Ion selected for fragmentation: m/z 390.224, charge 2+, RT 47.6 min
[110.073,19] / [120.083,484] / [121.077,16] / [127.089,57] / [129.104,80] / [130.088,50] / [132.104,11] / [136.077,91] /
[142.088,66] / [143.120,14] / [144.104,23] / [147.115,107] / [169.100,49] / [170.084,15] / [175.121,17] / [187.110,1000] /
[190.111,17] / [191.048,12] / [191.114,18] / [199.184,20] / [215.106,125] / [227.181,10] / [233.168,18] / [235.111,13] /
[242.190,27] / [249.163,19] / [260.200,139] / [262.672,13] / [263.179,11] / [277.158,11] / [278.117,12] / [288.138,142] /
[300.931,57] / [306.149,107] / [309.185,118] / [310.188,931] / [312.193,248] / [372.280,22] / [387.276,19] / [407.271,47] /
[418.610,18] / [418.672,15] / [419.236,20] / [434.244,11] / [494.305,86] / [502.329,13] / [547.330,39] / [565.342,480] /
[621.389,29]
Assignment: DVASFLK (98%)
Mods: none
Molecular formula: C36H58N8O11
Calculated mass: 778.4225 Da
Intensity explained: 59%
Source protein: DhaKLM operon coactivator DhaQ (dhaQ, A0AAW9JVS7)
Species: Carnobacterium maltaromaticum
Peak annotations: 120.08 -> immonium F, 129.10 -> y_1-H2O+, 130.09 -> y_1-NH3+, 147.12 -> y_1+, 187.11 -> a_2+, 215.11 -> b_2+, 235.11 -> internal SF, 242.19 -> y_2-H2O+, 260.20 -> y_2+, 288.14 -> internal ASF-H2O, 306.15 -> internal ASF, 407.27 -> y_3+, 419.24 -> internal ASFL, 494.31 -> y_4+, 547.33 -> y_5-H2O+, 565.34 -> y_5+

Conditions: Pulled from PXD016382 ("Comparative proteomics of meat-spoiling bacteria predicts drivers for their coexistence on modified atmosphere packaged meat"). Experimental condition: material: bacterial cells; medium: meat simulation medium; time: exponential growth phase. Digestion protease: trypsin. How were the spectra acquired? On Q Exactive HF-X, using HCD.